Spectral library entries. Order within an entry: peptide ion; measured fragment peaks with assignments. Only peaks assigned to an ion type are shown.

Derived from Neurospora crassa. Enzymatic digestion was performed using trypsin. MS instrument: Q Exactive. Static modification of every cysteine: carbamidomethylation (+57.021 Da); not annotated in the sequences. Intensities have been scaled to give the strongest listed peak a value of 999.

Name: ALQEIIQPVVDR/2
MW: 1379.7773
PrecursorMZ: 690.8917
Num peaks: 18
101.071 558 Q immonium
157.134 500 a(2)
158.092 117 y(1)-17
175.119 962 y(1)
185.128 295 b(2)
313.187 279 b(3)
353.182 160 int LQE-18
371.192 235 int LQE
442.230 402 b(4)
568.314 113 y(5)-17
585.336 886 y(5)
589.831 117 y(10)-18^2
695.384 125 y(6)-18
696.370 241 y(6)-17
713.393 446 y(6)
826.477 999 y(7)
939.565 537 y(8)
1068.603 454 y(9)
Confidence: 99%

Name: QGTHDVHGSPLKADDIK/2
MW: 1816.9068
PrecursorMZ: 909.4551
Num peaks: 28
110.072 398 H immonium
129.102 999 y(1)-18
130.087 105 y(1)-17
147.113 499 y(1)
260.196 430 y(2)
302.100 105 int ADD
339.240 96 int PLK
354.138 79 int THD
375.224 240 y(3)
407.164 116 b(4)-17
490.250 100 y(4)
521.212 253 b(5)-18
522.193 691 b(5)-17
543.276 100 y(5)-18
561.286 263 y(5)
620.285 119 b(6)-18
621.265 307 b(6)-17
638.295 85 b(6)
640.325 115 int PLKADD
758.324 79 b(7)-17
770.860 84 b(15)-18^2
771.348 247 b(15)-17^2
771.854 283 b(15)-17^2 isotope
900.956 448 parent-17^2
902.381 97 b(9)-17
1043.583 209 y(10)
1180.628 259 y(11)
1279.699 99 y(12)
Confidence: 99%

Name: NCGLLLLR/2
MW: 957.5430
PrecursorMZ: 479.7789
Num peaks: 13
133.043 147 C(cam) immonium
158.092 146 y(1)-17
175.119 628 y(1)
258.054 112 b(2)-17
271.176 194 y(2)-17
275.081 262 b(2)
284.197 217 int GLL
288.202 307 y(2)
332.102 146 b(3)
401.287 584 y(3)
514.371 652 y(4)
627.455 261 y(5)
684.476 999 y(6)
Confidence: 99%